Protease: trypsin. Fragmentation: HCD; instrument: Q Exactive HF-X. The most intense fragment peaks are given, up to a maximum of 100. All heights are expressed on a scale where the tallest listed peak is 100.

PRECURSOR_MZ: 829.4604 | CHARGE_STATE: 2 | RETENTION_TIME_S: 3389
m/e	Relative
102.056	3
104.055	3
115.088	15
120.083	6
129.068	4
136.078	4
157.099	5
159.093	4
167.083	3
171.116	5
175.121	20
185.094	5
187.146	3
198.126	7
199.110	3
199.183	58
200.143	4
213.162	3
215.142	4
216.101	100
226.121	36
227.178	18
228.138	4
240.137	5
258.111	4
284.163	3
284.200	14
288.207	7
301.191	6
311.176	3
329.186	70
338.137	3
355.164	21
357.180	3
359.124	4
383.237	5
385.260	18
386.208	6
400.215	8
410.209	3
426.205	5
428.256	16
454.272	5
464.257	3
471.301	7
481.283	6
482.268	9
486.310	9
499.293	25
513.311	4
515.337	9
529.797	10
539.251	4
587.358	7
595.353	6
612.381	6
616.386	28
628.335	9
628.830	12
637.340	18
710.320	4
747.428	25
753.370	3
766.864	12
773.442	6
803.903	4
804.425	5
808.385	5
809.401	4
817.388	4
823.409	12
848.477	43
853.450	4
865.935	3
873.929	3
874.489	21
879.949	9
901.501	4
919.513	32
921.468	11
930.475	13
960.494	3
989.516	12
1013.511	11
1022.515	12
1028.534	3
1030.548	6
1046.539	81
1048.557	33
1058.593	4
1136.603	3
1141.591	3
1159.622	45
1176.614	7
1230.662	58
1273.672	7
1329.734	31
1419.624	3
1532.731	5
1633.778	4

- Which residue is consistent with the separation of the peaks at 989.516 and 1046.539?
  Peak-to-peak difference 57.023; matches glycine (G), residue mass 57.021.

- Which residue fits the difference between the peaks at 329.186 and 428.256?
  A difference of 99.070 is observed; it matches valine (V), residue mass 99.068.

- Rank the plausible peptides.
  TNIVAIGDTWTTPLR [0.99]

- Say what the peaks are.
  175.121: y1 | 288.207: y2 | 385.260: y3 | 486.310: y4 | 587.358: y5 | 773.442: y6 | 874.489: y7 | 989.516: y8 | 1046.539: y9 | 1159.622: y10 | 1230.662: y11 | 1329.734: y12 | 216.101: b2 | 329.186: b3 | 428.256: b4 | 499.293: b5 | 612.381: b6 | 1028.534: y9-H2O | 311.176: b3-H2O | 481.283: b5-H2O | 482.268: b5-NH3 | 595.353: b6-NH3 | 301.191: a3 | 471.301: a5 | 171.116: internal VA | 199.110: internal TP | 200.143: internal NI-CO | 213.162: internal IV | 228.138: internal NI | 284.200: internal IVA | 357.180: internal AIGD | 159.093: imm. W

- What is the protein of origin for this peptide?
  Lipoprotein (KII88_09380, A0AB35G218, Leuconostoc gelidum), residues 106 to 120 (shared; other genes: 1).

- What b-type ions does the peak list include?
  b2, b3, b4, b5 and b6.

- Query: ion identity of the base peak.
  m/z 216.101 = b2; the first 2 residues (TN), charge 1+.